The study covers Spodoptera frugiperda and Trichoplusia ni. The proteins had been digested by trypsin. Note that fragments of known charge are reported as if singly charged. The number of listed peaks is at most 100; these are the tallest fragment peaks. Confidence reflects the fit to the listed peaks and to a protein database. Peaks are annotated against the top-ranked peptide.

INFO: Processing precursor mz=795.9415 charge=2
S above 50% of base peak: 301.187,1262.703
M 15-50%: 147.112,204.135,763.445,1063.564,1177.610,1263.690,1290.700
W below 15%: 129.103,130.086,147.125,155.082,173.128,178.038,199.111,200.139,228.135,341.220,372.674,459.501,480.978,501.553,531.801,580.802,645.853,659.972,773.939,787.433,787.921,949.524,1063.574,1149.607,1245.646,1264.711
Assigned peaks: 129.103 [y1-H2O], 130.086 [y1-NH3], 147.112 [y1], 155.082 [internal PG], 200.139 [internal NL-CO], 204.135 [y2], 228.135 [internal NL], 301.187 [y3], 580.802 [b10-NH3++], 645.853 [b11++], 763.445 [b7], 787.433 [precursor-NH3++], 949.524 [b8], 1063.564 [b9], 1177.610 [b10], 1262.703 [a11], 1290.700 [b11]
Plausible peptides:
1. RPPTPLTWNNLPGK, probability 99%
Modifications: none | Formula: C73H115N21O19 | Calculated mass: 1589.8678 Da | Intensity explained: 74% | Bond coverage: 7 of 13 | Protein: SUMO-activating enzyme subunit (LOC113497701, A0A7E5VY37) | Species: Trichoplusia ni | Order not shown by the fragments: R1-T7